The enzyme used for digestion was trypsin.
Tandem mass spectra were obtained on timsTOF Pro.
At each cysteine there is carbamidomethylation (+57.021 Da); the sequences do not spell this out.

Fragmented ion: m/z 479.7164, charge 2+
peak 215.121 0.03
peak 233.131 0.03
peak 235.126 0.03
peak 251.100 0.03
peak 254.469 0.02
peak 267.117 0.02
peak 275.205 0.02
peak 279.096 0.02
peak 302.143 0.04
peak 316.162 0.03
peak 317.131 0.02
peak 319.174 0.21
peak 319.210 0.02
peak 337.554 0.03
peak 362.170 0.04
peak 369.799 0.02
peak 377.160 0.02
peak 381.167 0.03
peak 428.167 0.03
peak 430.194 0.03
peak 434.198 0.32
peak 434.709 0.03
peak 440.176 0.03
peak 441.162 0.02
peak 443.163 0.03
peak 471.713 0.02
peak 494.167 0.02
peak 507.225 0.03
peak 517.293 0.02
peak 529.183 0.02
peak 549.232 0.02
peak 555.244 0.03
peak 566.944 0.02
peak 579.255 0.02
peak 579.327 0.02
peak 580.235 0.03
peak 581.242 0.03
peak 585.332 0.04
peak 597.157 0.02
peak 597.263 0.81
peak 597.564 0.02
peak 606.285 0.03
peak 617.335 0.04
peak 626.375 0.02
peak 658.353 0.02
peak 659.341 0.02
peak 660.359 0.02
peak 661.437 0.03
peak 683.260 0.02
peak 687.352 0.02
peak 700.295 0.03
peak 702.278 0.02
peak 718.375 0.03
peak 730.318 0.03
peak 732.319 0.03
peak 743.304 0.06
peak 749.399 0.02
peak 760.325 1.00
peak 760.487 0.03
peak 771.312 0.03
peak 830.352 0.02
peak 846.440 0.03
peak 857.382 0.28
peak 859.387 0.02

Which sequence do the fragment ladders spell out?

Taking the precursor at m/z 479.7164 with its charge of 2+, we get a neutral mass of 957.418 Da.

y series read C-terminus first; origin at water plus a proton (19.018):
y ion 319.174: +300.156 = residues left unassigned
y ion 434.198: +115.024 = D
y ion 597.263: +163.065 = Y
y ion 760.325: +163.062 = Y
y ion 857.382: +97.057 = P
MH+ exceeds the last y ion by 101.04, corresponding to T

Reading, N- to C-terminus: TPYYD<gap 300.156> (unresolved stretches are given as masses).

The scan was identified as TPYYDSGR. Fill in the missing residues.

SGR weighs 300.155, for the gap of 300.156.
Total: 957.419 Da calculated, 957.418 Da from the precursor.

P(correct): 0.99
Ion assignments: internal YD-CO at 251.100 | internal YD at 279.096 | y3-NH3 at 302.143 | y3 at 319.174 | b3 at 362.170 | y4 at 434.198 | b4-H2O at 507.225 | y5-H2O at 579.255 | y5-NH3 at 580.235 | y5 at 597.263 | y6-NH3 at 743.304 | y6 at 760.325 | y7 at 857.382